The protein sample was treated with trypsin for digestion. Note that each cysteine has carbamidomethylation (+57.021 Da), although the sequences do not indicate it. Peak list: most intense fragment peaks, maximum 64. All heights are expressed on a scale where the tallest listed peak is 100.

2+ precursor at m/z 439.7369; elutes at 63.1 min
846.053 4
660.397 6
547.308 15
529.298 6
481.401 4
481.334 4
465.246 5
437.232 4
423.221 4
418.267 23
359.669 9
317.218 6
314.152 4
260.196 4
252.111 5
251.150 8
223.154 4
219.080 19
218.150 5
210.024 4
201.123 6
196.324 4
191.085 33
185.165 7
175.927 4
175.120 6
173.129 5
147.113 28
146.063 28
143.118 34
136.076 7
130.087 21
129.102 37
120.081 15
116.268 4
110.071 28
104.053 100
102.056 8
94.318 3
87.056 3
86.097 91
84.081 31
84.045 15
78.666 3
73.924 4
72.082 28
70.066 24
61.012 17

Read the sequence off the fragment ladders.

With a charge of 2+, the precursor at m/z 439.7369 amounts to 877.459 Da as a neutral molecule.

y ions, from the C-terminus, starting at water plus a proton (19.018):
y1 147.113: +128.095 = K
y2 260.196: +113.083 = L/I
y3 317.218: +57.022 = G
y4 418.267: +101.049 = T
y5 547.308: +129.041 = E
y6 660.397: +113.089 = L/I
MH+ - last y ion: 218.07 = a gap that may be A + M(+15.99), or M + S (this step gives no order)

What the steps support is {218.07}LETGLK; they leave the rest open. Read L as L or I.

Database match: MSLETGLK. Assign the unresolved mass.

218.07: MS, 218.073 by calculation
Whole peptide: calculated 877.458 Da, measured 877.459.

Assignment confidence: 99%
Ion assignments: 84.045 imm E-H2O | 84.081 imm K-NH3 | 86.097 imm L/I | 102.056 imm E | 104.053 imm M | 129.102 y1-H2O | 130.087 y1-NH3 | 147.113 y1 | 191.085 a2 | 201.123 y4-NH3(2+) | 219.080 b2 | 260.196 y2 | 314.152 b3-H2O | 317.218 y3 | 418.267 y4 | 529.298 y5-H2O | 547.308 y5 | 660.397 y6